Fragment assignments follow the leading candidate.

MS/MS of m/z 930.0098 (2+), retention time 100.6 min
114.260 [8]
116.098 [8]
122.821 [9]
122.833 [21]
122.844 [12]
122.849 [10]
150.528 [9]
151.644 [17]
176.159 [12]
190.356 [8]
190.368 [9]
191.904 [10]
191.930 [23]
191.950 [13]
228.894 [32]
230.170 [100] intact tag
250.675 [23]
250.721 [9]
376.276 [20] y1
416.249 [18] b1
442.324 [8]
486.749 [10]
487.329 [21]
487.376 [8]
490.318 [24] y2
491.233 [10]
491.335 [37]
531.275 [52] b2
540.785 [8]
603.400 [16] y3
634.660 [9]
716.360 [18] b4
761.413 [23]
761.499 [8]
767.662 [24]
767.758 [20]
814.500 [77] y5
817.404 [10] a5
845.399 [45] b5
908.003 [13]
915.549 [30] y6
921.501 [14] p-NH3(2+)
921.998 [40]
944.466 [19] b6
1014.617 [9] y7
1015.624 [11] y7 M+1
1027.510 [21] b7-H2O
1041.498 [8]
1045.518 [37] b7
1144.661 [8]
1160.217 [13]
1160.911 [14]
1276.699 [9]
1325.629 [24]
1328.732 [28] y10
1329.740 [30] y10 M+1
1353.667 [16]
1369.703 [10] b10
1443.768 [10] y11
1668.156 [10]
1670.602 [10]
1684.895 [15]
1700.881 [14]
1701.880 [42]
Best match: [+229.1629]-WDGQEVTPNLNK[+229.1629]
Estimated probability: 0.99
Modified residues: a TMT 6/10/11-plex tag on the N-terminus and a TMT 6/10/11-plex tag on K12
Chemical formula: C77[13C]8H133N19[15N]2O25
Calculated mass: 1857.9991 Da
Mass error: +3.2 ppm
Backbone bonds with an ion: 9 of 11
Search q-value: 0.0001

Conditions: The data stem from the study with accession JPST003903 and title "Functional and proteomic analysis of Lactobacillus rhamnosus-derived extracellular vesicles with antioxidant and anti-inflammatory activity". Taxon: Lacticaseibacillus rhamnosus. The study compares the proteomes of naturally secreted extracellular vesicles (EVs) and artificially generated cell-derived vesicles (CDVs) from a water kefir isolate of Lactobacillus rhamnosus. The vesicle types were also compared in antioxidant and anti-inflammatory cell assays. Six samples were TMT 6-plex labelled and pooled into one LC-MS/MS run. Vesicles lysed in 8 M urea, reduced with DTT, alkylated with iodoacetamide, trypsin digested, C18 desalted, TMT 6-plex labelled and pooled; nano-LC on PepMap C18 50 cm, 180 min gradient, Orbitrap Exploris 480. Protein digestion was performed with trypsin. Fragmentation was done with HCD.